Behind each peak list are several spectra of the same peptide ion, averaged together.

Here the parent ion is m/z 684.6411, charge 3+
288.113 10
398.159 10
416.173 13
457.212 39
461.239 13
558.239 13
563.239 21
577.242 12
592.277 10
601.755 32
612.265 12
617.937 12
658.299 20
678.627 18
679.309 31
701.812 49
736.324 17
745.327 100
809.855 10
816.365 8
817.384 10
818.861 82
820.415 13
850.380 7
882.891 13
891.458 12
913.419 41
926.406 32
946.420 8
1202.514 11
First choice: AESQFSSLSSDPHSMASQR (very high, 99%)
Molecular formula: C83H130N26O33S
Theoretical neutral mass: 2050.9014 Da
Order taken from the database: A1-E2, S10-D11, A16-R19
What each peak is: 288.113 b3; 398.159 b4-H2O; 416.173 b4; 457.212 y8^2+; 461.239 y4; 558.239 y10^2+; 563.239 b5; 592.277 y5; 601.755 y11^2+; 617.937 y17^3+; 658.299 y12^2+; 678.627 p-H2O^3+; 679.309 y6; 701.812 y13^2+; 736.324 y14-H2O^2+; 745.327 y14^2+; 809.855 y15-H2O^2+; 816.365 y7; 818.861 y15^2+; 850.380 b8; 882.891 y16^2+; 913.419 y8; 926.406 y17^2+; 1202.514 y11

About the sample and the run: The sample analysed here came from Zea mays. The technique used to fragment the peptides was CID.